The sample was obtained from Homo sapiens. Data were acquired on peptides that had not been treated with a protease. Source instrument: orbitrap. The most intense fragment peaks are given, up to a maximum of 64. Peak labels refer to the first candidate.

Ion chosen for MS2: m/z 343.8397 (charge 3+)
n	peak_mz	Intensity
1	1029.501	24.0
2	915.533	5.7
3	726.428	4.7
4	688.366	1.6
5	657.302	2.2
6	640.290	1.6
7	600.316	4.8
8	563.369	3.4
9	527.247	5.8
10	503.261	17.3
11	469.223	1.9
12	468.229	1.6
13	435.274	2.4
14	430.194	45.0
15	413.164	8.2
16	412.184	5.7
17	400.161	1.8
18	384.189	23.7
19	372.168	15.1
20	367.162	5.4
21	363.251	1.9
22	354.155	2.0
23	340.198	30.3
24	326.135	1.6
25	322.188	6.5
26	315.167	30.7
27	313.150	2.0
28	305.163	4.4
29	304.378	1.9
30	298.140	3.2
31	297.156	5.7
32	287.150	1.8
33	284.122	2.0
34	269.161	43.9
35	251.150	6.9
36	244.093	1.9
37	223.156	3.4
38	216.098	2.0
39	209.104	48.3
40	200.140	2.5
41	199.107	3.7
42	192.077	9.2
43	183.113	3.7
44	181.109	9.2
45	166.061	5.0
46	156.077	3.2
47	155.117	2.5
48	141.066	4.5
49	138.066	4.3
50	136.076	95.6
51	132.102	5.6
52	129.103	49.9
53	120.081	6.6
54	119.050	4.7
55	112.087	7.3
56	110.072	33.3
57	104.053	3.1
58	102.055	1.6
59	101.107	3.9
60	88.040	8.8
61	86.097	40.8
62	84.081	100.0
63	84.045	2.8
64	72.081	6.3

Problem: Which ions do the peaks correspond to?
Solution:
132.102: y1 +L
269.161: y2 +H
340.198: y3 +A
503.261: y4 +Y
600.316: y5 +P
200.140: b2 +KA
315.167: b3 +D
430.194: b4 +D
527.247: b5 +P
251.150: y2-18
322.188: y3-18
183.113: b2-17
297.156: b3-18
298.140: b3-17
412.184: b4-18
413.164: b4-17
372.168: b7-18^2+
101.107: a1
1029.501: precursor
181.109: AH-28 internal
209.104: AH internal
469.223: PYAH internal
84.081: K-17 immonium
86.097: L/I immonium
88.040: D immonium
110.072: H immonium
136.076: Y immonium

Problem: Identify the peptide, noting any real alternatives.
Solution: KADDPYAHL
Match confidence: almost certain, 99%

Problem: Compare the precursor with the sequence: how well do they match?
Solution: The calculated value is m/z 343.8382, and the resulting error is +4.4 ppm.

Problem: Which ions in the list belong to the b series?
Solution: b2, b3, b4 and b5.

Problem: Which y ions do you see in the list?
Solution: y1, y2, y3, y4 and y5.

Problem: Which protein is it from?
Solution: ATP-binding cassette sub-family F member 1 (ABCF1, Q8NE71), residues 245 to 253.